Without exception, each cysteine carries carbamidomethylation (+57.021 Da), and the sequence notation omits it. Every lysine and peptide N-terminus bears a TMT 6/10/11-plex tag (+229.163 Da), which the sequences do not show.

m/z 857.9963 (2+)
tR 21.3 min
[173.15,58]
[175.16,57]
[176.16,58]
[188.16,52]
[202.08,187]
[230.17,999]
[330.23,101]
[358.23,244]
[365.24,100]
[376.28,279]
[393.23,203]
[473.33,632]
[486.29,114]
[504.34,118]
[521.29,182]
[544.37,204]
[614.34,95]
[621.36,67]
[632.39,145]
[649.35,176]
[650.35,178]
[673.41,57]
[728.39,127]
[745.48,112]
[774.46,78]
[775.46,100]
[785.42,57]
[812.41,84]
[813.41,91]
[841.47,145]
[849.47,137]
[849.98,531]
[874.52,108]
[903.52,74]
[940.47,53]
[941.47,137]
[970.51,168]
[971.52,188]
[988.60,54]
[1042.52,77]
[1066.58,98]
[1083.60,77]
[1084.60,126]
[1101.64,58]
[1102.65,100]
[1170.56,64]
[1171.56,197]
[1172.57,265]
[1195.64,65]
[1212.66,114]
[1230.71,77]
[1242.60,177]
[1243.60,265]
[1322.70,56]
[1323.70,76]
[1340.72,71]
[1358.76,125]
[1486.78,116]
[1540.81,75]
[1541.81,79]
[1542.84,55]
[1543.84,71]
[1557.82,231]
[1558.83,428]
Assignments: 230.17 (intact tag) | 330.23 (a1) | 358.23 (b1) | 376.28 (y1) | 486.29 (b2) | 504.34 (y2) | 614.34 (b3) | 632.39 (y3) | 728.39 (b4) | 745.48 (y4) | 841.47 (b5) | 874.52 (y5) | 970.51 (b6) | 971.52 (b6 iso1) | 1066.58 (b7-NH3) | 1083.60 (b7) | 1101.64 (y7) | 1322.70 (b9-NH3) | 1323.70 (b9-NH3 iso1) | 1340.72 (y9-NH3)
Sequences that fit:
1. QQQNIEIQQK: near certain
Elemental formula: C68[13C]8H129N19[15N]2O23; Monoisotopic mass: 1713.9779 Da; Share of listed intensity explained: 35%; Bonds covered: 9 of 9
Likely co-fragmented peptide: YQQYQTEAPK (2+, m/z 857.46): 473.33 (y2) | 521.29 (b2) | 544.37 (y3) | 649.35 (b3) | 673.41 (y4) | 774.46 (y5) | 812.41 (b4) | 940.47 (b5) | 1170.56 (b7)

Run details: Taxon: Chryseobacterium sp. P567. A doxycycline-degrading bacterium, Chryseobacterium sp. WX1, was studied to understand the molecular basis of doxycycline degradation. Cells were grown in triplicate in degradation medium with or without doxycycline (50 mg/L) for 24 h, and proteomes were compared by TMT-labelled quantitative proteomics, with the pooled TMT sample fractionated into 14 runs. Recorded for this sample: strain: WX1; material: cells; time: 24 h; medium: doxycycline degradation medium. Peptides were generated by digestion with trypsin. Spectra were acquired by HCD fragmentation; the instrument was Orbitrap Exploris 480.